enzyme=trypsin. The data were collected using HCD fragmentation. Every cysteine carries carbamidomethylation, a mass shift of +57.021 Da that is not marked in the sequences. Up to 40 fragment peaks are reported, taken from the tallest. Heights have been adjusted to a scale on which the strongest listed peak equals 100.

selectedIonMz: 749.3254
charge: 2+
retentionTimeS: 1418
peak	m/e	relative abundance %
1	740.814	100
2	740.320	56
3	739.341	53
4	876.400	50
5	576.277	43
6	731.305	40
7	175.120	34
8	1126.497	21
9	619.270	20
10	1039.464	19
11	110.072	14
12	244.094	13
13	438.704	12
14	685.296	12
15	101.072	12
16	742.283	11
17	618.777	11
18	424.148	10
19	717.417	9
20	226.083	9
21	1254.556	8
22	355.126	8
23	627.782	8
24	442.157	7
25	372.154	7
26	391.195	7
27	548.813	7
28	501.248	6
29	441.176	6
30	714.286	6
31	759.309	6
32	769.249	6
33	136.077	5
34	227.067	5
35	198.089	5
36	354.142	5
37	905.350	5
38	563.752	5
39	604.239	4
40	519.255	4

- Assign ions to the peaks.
  101.072 -> a1 | 110.072 -> Imm-H | 136.077 -> Imm-Y | 175.120 -> y1 | 226.083 -> b2-18 | 227.067 -> b2-17 | 244.094 -> b2 | 354.142 -> b3-18 | 355.126 -> b3-17 | 372.154 -> b3 | 391.195 -> y3 | 438.704 -> y7^2 | 441.176 -> b4-18 | 442.157 -> b4-17 | 501.248 -> y4-18 | 519.255 -> y4 | 563.752 -> y9^2 | 576.277 -> y5 | 604.239 -> b5-18 | 618.777 -> y10-18^2 | 619.270 -> y10-17^2 | 627.782 -> y10^2 | 685.296 -> y11^2 | 739.341 -> y6 | 740.320 -> precursor-18^2 | 740.814 -> precursor-17^2 | 742.283 -> b6-17 | 759.309 -> b6 | 876.400 -> y7 | 905.350 -> b7-17 | 1039.464 -> y8 | 1126.497 -> y9 | 1254.556 -> y10

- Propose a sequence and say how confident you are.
  QDQSYHYGQTDR (0.99)